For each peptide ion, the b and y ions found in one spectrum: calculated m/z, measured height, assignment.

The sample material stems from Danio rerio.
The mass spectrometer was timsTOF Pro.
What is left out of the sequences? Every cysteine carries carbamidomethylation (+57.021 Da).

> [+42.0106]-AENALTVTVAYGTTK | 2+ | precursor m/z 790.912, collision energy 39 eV
428.178 | 1000 = b4+; 357.140 | 645 = b3+; 243.098 | 419 = b2+; 840.446 | 419 = y8+; 349.208 | 312 = y3+; 1040.562 | 285 = y10+; 939.515 | 280 = y9+; 1153.646 | 280 = y11+; 569.293 | 242 = y5+; 406.230 | 226 = y4+;
541.262 | 204 = b5+; 640.330 | 199 = y6+; 941.494 | 118 = b9+; 1224.683 | 118 = y12+; 642.309 | 102 = b6+; 739.398 | 102 = y7+; 842.425 | 48 = b8+

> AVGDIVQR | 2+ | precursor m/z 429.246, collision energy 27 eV
687.378 | 1000 = y6+; 515.330 | 563 = y4+; 402.246 | 276 = y3+; 786.447 | 245 = y7+; 630.357 | 222 = y5+; 228.134 | 149 = b3+; 303.178 | 130 = y2+; 456.245 | 126 = b5+; 555.314 | 123 = b6+; 343.161 | 119 = b4+

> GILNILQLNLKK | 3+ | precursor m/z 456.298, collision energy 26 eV
598.890 | 1000 = y10++; 275.208 | 905 = y2+; 542.348 | 827 = y9++; 388.292 | 788 = y3+; 502.335 | 653 = y4+; 752.466 | 543 = b7+; 428.784 | 520 = y7++; 743.477 | 496 = y6+; 398.240 | 449 = b4+; 856.561 | 409 = y7+;
372.242 | 362 = y6++; 485.326 | 339 = y8++; 284.197 | 299 = b3+; 969.646 | 276 = y8+; 615.419 | 165 = y5+; 1083.688 | 94 = y9+; 511.324 | 71 = b5+

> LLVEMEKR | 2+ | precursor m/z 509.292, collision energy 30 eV
692.340 | 1000 = y5+; 791.408 | 528 = y6+; 563.297 | 469 = y4+; 227.175 | 410 = b2+; 303.214 | 335 = y2+; 432.257 | 177 = y3+; 904.492 | 171 = y7+; 326.244 | 155 = b3+; 586.327 | 112 = b5+

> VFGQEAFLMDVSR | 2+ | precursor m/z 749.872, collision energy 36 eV
867.439 | 1000 = y7+; 607.287 | 534 = y5+; 720.371 | 462 = y6+; 1252.599 | 368 = y11+; 938.476 | 292 = y8+; 247.144 | 261 = b2+; 1067.519 | 209 = y9+; 361.219 | 206 = y3+; 779.372 | 178 = b7+; 432.224 | 126 = b4+;
632.304 | 126 = b6+; 304.166 | 91 = b3+; 561.267 | 91 = b5+; 262.151 | 47 = y2+; 1195.578 | 43 = y10+; 476.246 | 36 = y4+; 892.456 | 36 = b8+; 1138.524 | 36 = b10+; 1399.667 | 36 = y12+

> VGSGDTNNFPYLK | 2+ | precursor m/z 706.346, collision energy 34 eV
520.313 | 1000 = y4+; 416.178 | 816 = b5+; 301.151 | 694 = b4+; 260.197 | 500 = y2+; 1168.563 | 469 = y10+; 989.432 | 428 = b10+; 667.381 | 398 = y5+; 892.380 | 316 = b9+; 1255.595 | 306 = y11+; 423.260 | 265 = y3+;
895.467 | 245 = y7+; 1312.617 | 235 = y12+; 745.311 | 224 = b8+; 631.268 | 102 = b7+; 996.515 | 102 = y8+; 1111.542 | 102 = y9+; 1152.496 | 102 = b11+; 781.424 | 92 = y6+

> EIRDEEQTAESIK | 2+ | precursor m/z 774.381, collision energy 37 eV
476.271 | 1000 = y4+; 643.305 | 909 = b5+; 547.309 | 691 = y5+; 1149.527 | 473 = y10+; 772.347 | 382 = b6+; 648.356 | 364 = y6+; 1201.533 | 200 = b10+

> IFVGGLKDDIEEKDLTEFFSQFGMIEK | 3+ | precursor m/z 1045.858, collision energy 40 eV
722.888 | 1000 = b13++; 261.160 | 607 = b2+; 780.401 | 528 = b14++; 887.467 | 483 = b16++; 1086.529 | 393 = y9+; 276.155 | 382 = y2+; 852.428 | 360 = y7+; 1206.602 | 281 = b21++; 724.370 | 259 = y6+; 1233.597 | 112 = y10+;
939.460 | 101 = y8+

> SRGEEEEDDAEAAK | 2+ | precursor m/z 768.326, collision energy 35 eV
688.290 | 1000 = b6+; 489.267 | 812 = y5+; 604.294 | 562 = y6+; 1318.503 | 562 = b12+; 848.363 | 531 = y8+; 289.187 | 453 = y3+; 218.150 | 375 = y2+; 430.204 | 141 = b4+; 559.247 | 141 = b5+; 932.359 | 141 = b8+;
1118.423 | 141 = b10+

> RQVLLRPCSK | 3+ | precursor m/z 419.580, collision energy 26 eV
497.319 | 1000 = b4+; 383.756 | 756 = b6++; 760.413 | 756 = y6+; 555.814 | 537 = b9++; 491.228 | 512 = y4+; 512.298 | 500 = b8++; 610.404 | 500 = b5+; 432.282 | 488 = b7++; 394.175 | 463 = y3+; 285.167 | 439 = b2+;
1100.625 | 268 = y9+; 384.235 | 219 = b3+; 647.329 | 122 = y5+; 873.497 | 122 = y7+